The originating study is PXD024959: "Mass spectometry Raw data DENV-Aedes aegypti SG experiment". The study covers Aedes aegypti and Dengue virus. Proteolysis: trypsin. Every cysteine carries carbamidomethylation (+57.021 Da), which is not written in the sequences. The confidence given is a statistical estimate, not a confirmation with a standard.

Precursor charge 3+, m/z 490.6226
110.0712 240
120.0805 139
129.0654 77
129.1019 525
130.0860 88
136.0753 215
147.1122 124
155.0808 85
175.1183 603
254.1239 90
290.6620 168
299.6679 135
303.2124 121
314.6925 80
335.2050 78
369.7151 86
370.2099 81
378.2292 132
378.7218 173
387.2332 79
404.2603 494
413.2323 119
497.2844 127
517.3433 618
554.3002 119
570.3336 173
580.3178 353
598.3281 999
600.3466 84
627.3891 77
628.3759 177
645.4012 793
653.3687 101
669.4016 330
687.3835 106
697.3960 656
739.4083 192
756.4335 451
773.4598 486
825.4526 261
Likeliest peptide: not identified
Observed mass: 1468.846 Da